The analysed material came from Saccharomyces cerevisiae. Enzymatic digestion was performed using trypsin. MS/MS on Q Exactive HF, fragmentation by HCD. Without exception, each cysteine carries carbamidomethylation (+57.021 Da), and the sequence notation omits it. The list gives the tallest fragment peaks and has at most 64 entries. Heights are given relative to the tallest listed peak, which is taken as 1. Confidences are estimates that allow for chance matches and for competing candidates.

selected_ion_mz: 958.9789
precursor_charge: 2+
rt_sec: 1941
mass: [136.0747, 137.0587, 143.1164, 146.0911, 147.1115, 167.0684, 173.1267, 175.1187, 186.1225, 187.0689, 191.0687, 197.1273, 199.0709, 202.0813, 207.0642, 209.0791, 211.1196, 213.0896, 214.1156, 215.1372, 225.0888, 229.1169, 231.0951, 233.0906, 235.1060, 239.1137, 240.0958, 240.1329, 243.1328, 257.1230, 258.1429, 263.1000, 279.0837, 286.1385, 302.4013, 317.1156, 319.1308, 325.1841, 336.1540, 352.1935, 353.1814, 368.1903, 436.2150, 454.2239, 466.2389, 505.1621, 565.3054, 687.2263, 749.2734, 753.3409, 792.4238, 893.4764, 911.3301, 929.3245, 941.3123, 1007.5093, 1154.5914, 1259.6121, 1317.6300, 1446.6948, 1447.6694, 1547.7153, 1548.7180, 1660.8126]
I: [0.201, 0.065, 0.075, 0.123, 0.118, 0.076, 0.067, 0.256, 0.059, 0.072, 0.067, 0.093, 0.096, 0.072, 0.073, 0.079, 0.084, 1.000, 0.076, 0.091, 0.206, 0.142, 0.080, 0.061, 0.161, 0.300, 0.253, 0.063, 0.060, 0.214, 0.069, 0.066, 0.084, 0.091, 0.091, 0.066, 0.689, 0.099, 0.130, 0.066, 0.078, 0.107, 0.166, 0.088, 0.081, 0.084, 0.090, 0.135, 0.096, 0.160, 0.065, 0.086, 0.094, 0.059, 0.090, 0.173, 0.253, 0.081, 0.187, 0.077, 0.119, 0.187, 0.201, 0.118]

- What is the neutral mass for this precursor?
  1915.943 Da [(m/z − 1.00728) × 2].

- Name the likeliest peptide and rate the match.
  QQITEYFNTNIVQYR
P(correct): 99%

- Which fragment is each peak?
  136.0747 -> immonium Y; 175.1187 -> y1+; 239.1137 -> b2-H2O+; 240.0958 -> b2-NH3+; 257.1230 -> b2+; 352.1935 -> b3-H2O+; 353.1814 -> b3-NH3+; 454.2239 -> b4-NH3+; 466.2389 -> y3+; 565.3054 -> y4+; 792.4238 -> y6+; 893.4764 -> y7+; 1007.5093 -> y8+; 1154.5914 -> y9+; 1317.6300 -> y10+; 1446.6948 -> y11+; 1547.7153 -> y12+; 1548.7180 -> y12+ isotope; 1660.8126 -> y13+

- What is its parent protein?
  Phosphatidylinositol 4-kinase STT4 (STT4, P37297), residues 765 to 779.

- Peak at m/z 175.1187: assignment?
  m/z 175.1187 is identified as y1+, representing the last residue (R), charge 1+.